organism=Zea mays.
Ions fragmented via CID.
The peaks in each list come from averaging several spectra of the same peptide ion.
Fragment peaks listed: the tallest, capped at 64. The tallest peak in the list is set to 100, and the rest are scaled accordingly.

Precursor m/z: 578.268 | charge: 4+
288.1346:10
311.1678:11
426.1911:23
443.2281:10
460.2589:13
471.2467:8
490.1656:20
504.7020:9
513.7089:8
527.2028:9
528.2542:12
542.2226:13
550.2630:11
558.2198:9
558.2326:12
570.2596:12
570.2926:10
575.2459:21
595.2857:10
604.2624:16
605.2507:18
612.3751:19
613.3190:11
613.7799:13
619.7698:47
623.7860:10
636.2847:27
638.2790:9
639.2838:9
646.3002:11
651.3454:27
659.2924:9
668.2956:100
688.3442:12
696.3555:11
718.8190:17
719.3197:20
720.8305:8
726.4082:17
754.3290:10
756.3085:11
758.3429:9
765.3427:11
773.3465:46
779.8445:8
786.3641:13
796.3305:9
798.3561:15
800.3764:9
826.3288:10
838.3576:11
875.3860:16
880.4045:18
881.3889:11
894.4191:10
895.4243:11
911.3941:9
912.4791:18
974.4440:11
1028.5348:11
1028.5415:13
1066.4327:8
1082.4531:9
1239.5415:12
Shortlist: {"SC[+57.0215]QNIISATPGVGDHHGC[+57.0215]PFR": "90%"}
Modified residues: carbamidomethylation on C2 and carbamidomethylation on C18
Elemental formula: C96H148N32O31S2
Calculated mass: 2309.0430 Da
Bonds covered: 7 of 20
Peak identities: 311.1678 = internal PGVG, 426.1911 = internal PGVGD, 490.1656 = b4, 504.7020 = y8-NH3(2+), 619.7698 = y11(2+), 636.2847 = y5, 659.2924 = y12-H2O(2+), 668.2956 = y12(2+), 718.8190 = y13(2+), 719.3197 = y13(2+) isotope, 756.3085 = y6-NH3, 773.3465 = y6, 1082.4531 = y9